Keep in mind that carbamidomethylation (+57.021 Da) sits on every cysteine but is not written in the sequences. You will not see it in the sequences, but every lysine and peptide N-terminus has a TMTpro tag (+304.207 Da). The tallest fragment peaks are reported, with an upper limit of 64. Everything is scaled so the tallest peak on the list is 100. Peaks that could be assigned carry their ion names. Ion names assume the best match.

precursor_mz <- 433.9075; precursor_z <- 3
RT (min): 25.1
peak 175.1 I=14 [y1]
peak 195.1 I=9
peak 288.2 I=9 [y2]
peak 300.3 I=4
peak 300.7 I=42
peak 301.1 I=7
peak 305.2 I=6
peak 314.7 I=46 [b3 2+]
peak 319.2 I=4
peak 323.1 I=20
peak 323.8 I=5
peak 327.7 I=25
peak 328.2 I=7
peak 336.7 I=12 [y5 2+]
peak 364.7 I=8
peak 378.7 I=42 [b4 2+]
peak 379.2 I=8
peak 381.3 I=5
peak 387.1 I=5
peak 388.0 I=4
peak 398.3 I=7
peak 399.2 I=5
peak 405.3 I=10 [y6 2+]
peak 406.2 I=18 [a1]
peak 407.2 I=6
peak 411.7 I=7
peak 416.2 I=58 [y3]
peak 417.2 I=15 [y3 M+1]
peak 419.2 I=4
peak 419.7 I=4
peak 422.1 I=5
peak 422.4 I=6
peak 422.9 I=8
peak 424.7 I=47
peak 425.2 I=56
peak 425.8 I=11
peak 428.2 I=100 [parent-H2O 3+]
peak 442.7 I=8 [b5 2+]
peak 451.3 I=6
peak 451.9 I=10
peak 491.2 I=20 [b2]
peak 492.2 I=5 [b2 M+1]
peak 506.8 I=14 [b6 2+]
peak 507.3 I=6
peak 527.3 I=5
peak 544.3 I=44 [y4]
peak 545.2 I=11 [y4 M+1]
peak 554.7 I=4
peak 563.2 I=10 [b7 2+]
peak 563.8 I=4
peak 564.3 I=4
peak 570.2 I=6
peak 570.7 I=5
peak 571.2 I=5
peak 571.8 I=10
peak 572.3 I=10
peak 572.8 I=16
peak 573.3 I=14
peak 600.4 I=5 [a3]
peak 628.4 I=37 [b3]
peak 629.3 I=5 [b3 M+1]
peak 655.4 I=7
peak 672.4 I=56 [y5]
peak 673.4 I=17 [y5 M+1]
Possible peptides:
  EGHQQQIR [99%]
Modifications: only the fixed ones
Elemental formula: C48[13C]7H91N17[15N]2O17
Theoretical neutral mass: 1298.7016 Da
Precursor mass error: -0.7 ppm
Matched intensity: 56%
Taxon: Streptomyces formicae
Observed mass: 1298.701 Da

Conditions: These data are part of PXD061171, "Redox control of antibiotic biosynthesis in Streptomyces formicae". Sample: Streptomyces formicae. Sample details: material: whole-cell biomass; medium: SFM agar; time: 5 days growth. enzyme=trypsin. MS2 spectra: CID, acquired on Orbitrap Eclipse. MS2 resolution: low (0.5 m/z tolerance).